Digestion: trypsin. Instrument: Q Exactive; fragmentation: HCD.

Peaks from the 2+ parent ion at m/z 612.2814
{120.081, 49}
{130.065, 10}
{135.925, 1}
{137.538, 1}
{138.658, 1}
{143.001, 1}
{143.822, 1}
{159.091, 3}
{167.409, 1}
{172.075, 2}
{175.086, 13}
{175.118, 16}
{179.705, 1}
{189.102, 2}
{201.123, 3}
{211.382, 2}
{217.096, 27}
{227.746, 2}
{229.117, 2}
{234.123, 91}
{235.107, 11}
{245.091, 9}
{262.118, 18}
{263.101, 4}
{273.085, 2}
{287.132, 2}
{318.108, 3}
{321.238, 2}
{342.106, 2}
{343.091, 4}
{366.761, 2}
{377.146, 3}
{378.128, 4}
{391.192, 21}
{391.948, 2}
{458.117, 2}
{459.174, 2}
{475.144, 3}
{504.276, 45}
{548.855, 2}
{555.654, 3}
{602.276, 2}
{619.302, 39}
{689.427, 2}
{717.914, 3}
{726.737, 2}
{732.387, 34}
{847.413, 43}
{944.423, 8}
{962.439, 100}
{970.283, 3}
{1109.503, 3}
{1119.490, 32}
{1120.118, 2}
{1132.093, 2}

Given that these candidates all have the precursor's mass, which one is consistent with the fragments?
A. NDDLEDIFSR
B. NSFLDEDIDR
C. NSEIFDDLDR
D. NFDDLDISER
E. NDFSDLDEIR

Final answer: D, NFDDLDISER.

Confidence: near certain
Labelled peaks: 175.118: y1+, 391.192: y3+, 504.276: y4+, 619.302: y5+, 732.387: y6+, 847.413: y7+, 962.439: y8+, 1109.503: y9+, 262.118: b2+, 377.146: b3+, 287.132: y2-NH3+, 602.276: y5-NH3+, 944.423: y8-H2O+, 245.091: b2-NH3+, 475.144: b4-NH3+, 234.123: a2+, 201.123: int IS, 229.117: int DL, 235.107: int FD-CO, 263.101: int FD, 378.128: int FDD, 459.174: int DDLD, 120.081: immonium F